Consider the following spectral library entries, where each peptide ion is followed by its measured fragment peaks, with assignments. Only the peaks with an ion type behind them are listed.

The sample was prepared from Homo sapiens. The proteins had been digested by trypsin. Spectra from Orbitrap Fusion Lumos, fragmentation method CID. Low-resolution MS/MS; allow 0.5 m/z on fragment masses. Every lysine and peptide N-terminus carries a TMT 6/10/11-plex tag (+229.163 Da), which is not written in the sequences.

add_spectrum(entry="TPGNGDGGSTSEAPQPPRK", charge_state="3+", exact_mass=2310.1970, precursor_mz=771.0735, mz_array=np.array([331.1,363.6,376.1,476.3,511.7,599.2,612.2,629.2,661.0,726.3,857.2,942.3,951.4,952.4,990.6,1022.5,1360.4]), intensity_array=np.array([26,12,10,25,100,11,11,27,45,28,9,10,28,9,82,18,9]), annotation=["b_1","y_4++","y_1","y_6++ or y_11+++","y_7++","b_4","y_3-NH3","y_3","y_18+++","y_4","a_8 or y_15++","y_17++","y_6","y_6 isotope","y_18++","y_7","b_13"])
Match probability: 99%